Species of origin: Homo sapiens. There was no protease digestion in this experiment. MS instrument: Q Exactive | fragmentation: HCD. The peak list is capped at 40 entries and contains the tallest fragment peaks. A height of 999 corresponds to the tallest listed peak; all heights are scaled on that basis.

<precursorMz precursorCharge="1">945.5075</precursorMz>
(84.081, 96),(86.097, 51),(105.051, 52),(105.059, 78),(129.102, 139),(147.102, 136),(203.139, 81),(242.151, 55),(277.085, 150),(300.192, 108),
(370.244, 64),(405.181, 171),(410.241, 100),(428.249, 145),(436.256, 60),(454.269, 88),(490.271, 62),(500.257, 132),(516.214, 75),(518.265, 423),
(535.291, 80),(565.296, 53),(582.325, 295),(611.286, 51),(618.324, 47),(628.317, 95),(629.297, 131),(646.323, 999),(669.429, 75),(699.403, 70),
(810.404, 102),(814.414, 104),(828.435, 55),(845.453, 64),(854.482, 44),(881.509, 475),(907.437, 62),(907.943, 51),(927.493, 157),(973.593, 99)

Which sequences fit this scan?
1. M[+15.9949]EKIQPAL (confidence 99%)

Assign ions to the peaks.
84.081  imm(K-NH3)
86.097  imm(L/I)
203.139  y2
242.151  int. IQ
277.085  b2
300.192  y3
370.244  int. KIQ
405.181  b3
410.241  y4-H2O
428.249  y4
454.269  b4-CH4SO
490.271  a4
500.257  b4-H2O
518.265  b4
582.325  b5-CH4SO
618.324  a5
628.317  b5-H2O
629.297  b5-NH3
646.323  b5
669.429  y6
814.414  b7
881.509  parent-CH4SO
927.493  parent-H2O

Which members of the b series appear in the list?
b2, b3, b4, b5 and b7.

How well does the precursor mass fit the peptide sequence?
Calculated m/z 945.5074 implies an error of +0.1 ppm.